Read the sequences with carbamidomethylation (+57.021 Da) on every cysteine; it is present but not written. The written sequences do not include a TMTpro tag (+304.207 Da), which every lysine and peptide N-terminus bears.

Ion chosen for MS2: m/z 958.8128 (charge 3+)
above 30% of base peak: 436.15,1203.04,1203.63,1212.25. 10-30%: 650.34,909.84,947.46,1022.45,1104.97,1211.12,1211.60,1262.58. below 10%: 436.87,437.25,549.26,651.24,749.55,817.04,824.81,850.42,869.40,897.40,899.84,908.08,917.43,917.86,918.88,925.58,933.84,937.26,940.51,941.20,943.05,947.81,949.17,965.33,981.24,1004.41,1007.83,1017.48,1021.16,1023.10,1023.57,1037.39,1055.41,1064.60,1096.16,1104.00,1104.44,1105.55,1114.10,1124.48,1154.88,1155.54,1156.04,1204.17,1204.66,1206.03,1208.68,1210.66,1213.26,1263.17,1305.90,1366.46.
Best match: DIQM[Oxidation]TQSPSSLSASVGDTVTITCR (prob. 99%)
PTMs: oxidation on M4
Elemental formula: C111[13C]7H201N31[15N]2O45S2
Matched intensity: 33%
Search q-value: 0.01
Peak labels: 436.15 -> y3, 549.26 -> y4, 650.34 -> y5, 749.55 -> y6, 850.42 -> y7, 965.33 -> y8, 1022.45 -> y9, 1208.68 -> y11, 1037.39 -> b6, 1124.48 -> b7, 947.46 -> y8-H2O, 1262.58 -> y12-NH3, 1203.63 -> b8-H2O, 1211.12 -> b21-H2O++, 651.24 -> y5 isotope

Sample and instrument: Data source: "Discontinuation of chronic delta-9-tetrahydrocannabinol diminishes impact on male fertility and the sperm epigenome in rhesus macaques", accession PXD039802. Organism(s): Macaca mulatta. Conditions of this sample: run type: fraction series; material: seminal fluid; mixed conditions: pre-THC, moderate THC, heavy THC and post-discontinuation samples plus pooled reference. The protein sample was treated with trypsin for digestion. Spectra from Orbitrap Fusion. Fragments were measured at unit resolution, so match them within 0.5 m/z.